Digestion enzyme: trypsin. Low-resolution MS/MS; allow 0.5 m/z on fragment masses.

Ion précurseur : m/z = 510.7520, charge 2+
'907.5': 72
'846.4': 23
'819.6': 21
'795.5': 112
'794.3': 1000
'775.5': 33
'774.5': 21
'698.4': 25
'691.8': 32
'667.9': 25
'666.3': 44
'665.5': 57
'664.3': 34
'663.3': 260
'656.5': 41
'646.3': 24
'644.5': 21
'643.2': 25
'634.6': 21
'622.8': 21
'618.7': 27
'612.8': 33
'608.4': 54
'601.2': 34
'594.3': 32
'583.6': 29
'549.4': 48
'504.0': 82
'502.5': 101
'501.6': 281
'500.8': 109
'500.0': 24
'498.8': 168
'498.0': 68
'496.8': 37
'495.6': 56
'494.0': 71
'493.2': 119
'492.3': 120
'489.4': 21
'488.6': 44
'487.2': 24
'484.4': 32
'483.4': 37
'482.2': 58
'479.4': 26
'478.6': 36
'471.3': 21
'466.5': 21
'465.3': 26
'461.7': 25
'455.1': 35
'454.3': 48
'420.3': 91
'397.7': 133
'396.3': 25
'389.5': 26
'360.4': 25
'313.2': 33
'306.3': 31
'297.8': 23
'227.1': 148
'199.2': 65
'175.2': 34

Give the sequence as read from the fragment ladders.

Precursor neutral mass is 1019.489 Da (m/z 510.7520, charge state 2+).

y ladder, read from the C-terminal end, beginning with water plus a proton (19.018):
y1 175.2: +156.2 = R
y2 306.3: +131.1 = M
y3 420.3: +114.0 = N
y4 549.4: +129.1 = E
y5 663.3: +113.9 = N
y6 794.3: +131.0 = M
y7 907.5: +113.2 = L/I
Interval from the last y ion to the full peptide (MH+): 113.0 = L/I

We read the b series from the N-terminus, starting from a proton (1.007):
b2 227.1: +226.1 = a gap (could be E + P, or L/I + L/I, in either order)
b? 846.4: +619.3 = a gap, left open
Taking water and the last b ion from MH+ leaves 156.1 = R

The matched peptide is ILMNENMR, calculated mass 1019.489 Da. The steps do not tell L from I, so the letters chosen there are not shown by the ladders.

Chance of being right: 0.99
Ions assigned: y1 (175.2), a2 (199.2), b2 (227.1), y2 (306.3), y6++ (397.7), y3 (420.3), prec-H2O++ (501.6), y4 (549.4), y5-NH3 (646.3), y5 (663.3), y5 isotope (664.3), b6-NH3 (698.4), y6 (794.3), y6 isotope (795.5), b7 (846.4), y7 (907.5)